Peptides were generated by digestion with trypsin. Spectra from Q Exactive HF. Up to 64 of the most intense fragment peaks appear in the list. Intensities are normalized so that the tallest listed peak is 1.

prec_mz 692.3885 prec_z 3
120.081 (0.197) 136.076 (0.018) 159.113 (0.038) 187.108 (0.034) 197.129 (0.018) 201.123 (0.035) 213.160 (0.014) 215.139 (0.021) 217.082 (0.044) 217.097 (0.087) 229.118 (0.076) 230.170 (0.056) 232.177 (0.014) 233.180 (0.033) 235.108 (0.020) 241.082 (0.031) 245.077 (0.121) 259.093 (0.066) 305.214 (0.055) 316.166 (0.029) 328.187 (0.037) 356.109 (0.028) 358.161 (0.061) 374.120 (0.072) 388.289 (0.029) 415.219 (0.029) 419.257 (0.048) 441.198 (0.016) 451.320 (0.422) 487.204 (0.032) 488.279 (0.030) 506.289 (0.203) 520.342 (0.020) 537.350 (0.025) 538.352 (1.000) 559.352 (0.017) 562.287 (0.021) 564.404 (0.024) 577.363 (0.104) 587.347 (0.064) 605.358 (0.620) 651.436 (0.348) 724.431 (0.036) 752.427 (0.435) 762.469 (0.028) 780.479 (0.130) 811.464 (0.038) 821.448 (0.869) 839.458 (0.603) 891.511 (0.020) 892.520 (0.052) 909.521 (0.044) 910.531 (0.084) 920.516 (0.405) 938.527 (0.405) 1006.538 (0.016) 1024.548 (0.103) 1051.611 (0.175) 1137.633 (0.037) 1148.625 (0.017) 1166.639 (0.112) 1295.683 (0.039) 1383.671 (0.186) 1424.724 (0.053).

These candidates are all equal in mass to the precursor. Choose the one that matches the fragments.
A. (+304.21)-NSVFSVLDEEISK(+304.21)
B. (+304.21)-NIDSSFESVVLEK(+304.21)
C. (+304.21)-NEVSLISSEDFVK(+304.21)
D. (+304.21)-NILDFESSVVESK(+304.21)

It is A, (+304.21)-NSVFSVLDEEISK(+304.21).

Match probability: 99%
Annotation:
- y1 +K(+304.21), 451.320
- y2 +S, 538.352
- y3 +I, 651.436
- y4 +E, 780.479
- y5 +E, 909.521
- y6 +D, 1024.548
- y7 +L, 1137.633
- b1 +(+304.21)-N, 419.257
- b2 +S, 506.289
- b3 +V, 605.358
- b4 +F, 752.427
- b5 +S, 839.458
- b6 +V, 938.527
- b7 +L, 1051.611
- b8 +D, 1166.639
- b9 +E, 1295.683
- b10 +E, 1424.724
- y2-H2O, 520.342
- y4-H2O, 762.469
- y5-H2O, 891.511
- y6-H2O, 1006.538
- b2-H2O, 488.279
- b3-H2O, 587.347
- b5-H2O, 821.448
- b6-H2O, 920.516
- b8-H2O, 1148.625
- a3, 577.363
- a4, 724.431
- a5, 811.464
- a6, 910.531
- int SV-CO, 159.113
- int SV, 187.108
- int IS, 201.123
- int VL, 213.160
- int DE-CO, 217.082
- int FS-H2O, 217.097
- int LD, 229.118
- int FS, 235.108
- int EE-H2O, 241.082
- int DE, 245.077
- int EE, 259.093
- int VLD, 328.187
- int DEE-H2O, 356.109
- int LDE, 358.161
- int DEE, 374.120
- int SVLD, 415.219
- int LDEE, 487.204
- immonium F, 120.081
- cleaved tag, 305.214